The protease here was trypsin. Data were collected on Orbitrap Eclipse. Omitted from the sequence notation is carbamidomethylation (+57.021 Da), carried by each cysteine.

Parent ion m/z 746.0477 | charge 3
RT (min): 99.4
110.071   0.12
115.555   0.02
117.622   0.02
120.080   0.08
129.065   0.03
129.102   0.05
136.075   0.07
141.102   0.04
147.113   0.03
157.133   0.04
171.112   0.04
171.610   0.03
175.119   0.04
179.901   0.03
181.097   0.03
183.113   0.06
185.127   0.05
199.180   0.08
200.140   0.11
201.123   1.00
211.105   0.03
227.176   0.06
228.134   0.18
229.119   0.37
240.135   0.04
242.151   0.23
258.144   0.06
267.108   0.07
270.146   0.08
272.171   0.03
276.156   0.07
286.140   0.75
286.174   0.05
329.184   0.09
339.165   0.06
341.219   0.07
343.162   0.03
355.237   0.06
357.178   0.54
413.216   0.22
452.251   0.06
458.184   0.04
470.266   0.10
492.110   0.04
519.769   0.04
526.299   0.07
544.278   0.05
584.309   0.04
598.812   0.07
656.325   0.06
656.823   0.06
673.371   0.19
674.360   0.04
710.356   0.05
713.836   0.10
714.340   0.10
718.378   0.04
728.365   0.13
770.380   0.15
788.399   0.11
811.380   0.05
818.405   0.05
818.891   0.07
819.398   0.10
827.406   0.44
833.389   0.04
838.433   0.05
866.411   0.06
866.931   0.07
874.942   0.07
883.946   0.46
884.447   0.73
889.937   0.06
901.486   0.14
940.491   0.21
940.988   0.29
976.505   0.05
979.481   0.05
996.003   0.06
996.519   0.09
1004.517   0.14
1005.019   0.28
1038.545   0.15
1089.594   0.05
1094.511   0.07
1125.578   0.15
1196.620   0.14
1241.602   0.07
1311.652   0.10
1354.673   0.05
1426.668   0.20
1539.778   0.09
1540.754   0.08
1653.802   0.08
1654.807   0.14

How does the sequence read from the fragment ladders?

With m/z 746.0477 and charge 3+, the precursor has a neutral mass of 2235.121 Da.

We read the y series from the C-terminus, starting from water plus a proton (19.018):
y1 147.113: +128.095 = K
y2 276.156: +129.043 = E
y3 413.216: +137.060 = H
y4 526.299: +113.083 = L/I
y5 673.371: +147.072 = F
y6 788.399: +115.028 = D
y7 901.486: +113.087 = L/I
y8 1038.545: +137.059 = H
y9 1125.578: +87.033 = S
y10 1196.620: +71.042 = A
y11 1311.652: +115.032 = D
y12 1426.668: +115.016 = D
y14 1653.802: +227.134 = possibly A + R, or L/I + N, or Q + V (order not shown)
MH+ exceeds the last y ion by 582.33, corresponding to an open gap

b ions read from the N-terminal end; the starting point is a proton (1.007):
b2 229.119: +228.112 = possibly D + L/I, or E + V, or M + P (order not shown)
b3 286.140: +57.021 = G
b4 357.178: +71.038 = A
b5 470.266: +113.088 = L/I

Given the precursor mass, the b ion at 470.266 and the y ion at 1653.802 break bonds that are 113.07 apart: L/I

Together the steps give {228.112}GALL{227.134}DDASHLDFLHEK, with each open stretch written as its mass. Leu and Ile weigh the same, so both are written L.

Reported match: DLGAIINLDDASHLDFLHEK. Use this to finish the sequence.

- DL: calculated 228.111, observed 228.112
- NL: calculated 227.127, observed 227.134
Calculated mass 2235.117 Da; observed 2235.121 Da.

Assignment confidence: 99%
Fragment matches:
* 110.07 = Imm-H
* 120.08 = Imm-F
* 129.07 = internal-GA
* 129.10 = y1-H2O
* 147.11 = y1
* 200.14 = internal-IN-CO
* 201.12 = a2
* 211.11 = b2-H2O
* 227.18 = internal-II
* 228.13 = internal-IN
* 229.12 = b2
* 242.15 = internal-LGA
* 258.14 = a3
* 267.11 = internal-HE
* 276.16 = y2
* 286.14 = b3
* 329.18 = a4
* 339.17 = b4-H2O
* 341.22 = internal-IIN
* 343.16 = internal-NLD
* 355.24 = internal-LGAI
* 357.18 = b4
* 413.22 = y3
* 452.25 = b5-H2O
* 470.27 = b5
* 519.77 = y8++
* 526.30 = y4
* 598.81 = y10++
* 656.33 = y11++
* 656.82 = y11++ 13C
* 673.37 = y5
* 713.84 = y12++
* 714.34 = y12++ 13C
* 770.38 = y13++
* 788.40 = y6
* 818.41 = y14-H2O++
* 818.89 = y14-NH3++
* 819.40 = y14-NH3++ 13C
* 827.41 = y14++
* 874.94 = y15-H2O++
* 883.95 = y15++
* 884.45 = y7-NH3
* 901.49 = y7
* 940.49 = y16++
* 940.99 = y16++ 13C
* 996.00 = y18-NH3++
* 1004.52 = y18++
* 1005.02 = y18++ 13C
* 1038.55 = y8
* 1125.58 = y9
* 1196.62 = y10
* 1311.65 = y11
* 1426.67 = y12
* 1539.78 = y13
* 1653.80 = y14
* 1654.81 = y14 13C